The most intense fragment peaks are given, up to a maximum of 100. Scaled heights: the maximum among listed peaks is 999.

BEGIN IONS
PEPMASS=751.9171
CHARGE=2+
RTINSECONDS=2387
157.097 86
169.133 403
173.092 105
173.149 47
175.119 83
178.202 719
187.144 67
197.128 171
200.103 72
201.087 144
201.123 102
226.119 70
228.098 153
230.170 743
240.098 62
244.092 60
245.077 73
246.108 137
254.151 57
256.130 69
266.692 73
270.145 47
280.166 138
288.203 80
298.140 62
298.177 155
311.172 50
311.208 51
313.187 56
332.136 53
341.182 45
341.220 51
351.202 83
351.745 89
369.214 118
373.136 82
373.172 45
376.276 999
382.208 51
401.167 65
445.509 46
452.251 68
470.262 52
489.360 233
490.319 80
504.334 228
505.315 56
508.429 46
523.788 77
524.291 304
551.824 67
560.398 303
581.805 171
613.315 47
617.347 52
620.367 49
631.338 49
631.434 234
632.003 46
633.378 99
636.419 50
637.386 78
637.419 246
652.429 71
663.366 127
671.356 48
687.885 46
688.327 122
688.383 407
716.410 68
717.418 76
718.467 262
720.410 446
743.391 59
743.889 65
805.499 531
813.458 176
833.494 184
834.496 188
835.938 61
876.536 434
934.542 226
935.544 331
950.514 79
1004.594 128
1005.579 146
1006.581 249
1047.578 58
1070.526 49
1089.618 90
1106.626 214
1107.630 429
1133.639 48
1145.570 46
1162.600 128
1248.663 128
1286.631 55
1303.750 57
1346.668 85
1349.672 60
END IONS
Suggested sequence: AEPVTATLSEQK[TMT6plex] - 99%
PTMs: a TMT 6/10/11-plex tag on K12; Calculated mass: 1501.8191 Da; Mass error: +0.4 ppm; Bonds covered: 10 of 11; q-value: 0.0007; Protein match: Alpha/beta-tubulin-N-acetyltransferase 9 (Nat9, Q3UG98); Protein positions: 203-214; Organism: Mus musculus; Stretches of unproven order: A1-E2
Fragment assignments:
* 376.276 = y1
* 230.170 = whole tag
* 720.410 = y4
* 504.334 = y2
* 934.542 = y6
* 1106.626 = y8
* 834.496 = y5 isotope
* 833.494 = y5
* 298.177 = internal PVT
* 1005.579 = y7
* 201.087 = b2
* 280.166 = internal PVT-H2O
* 369.214 = internal PVTA
* 173.092 = a2
* 633.378 = y3
* 298.140 = b3
* 470.262 = internal PVTAT
* 270.145 = a3

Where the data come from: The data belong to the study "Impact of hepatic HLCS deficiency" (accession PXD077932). The biological source of the sample is Mus musculus. The sample: run type: fraction series; material: liver; genotype: Hlcs floxed; time: 24 h fasted; tmt mix: eGFP-injected control and iCre-injected Hlcs liver knockout; fraction: 8. Peptides were produced with trypsin as the protease. Which instrument and fragmentation? Orbitrap Fusion Lumos and HCD.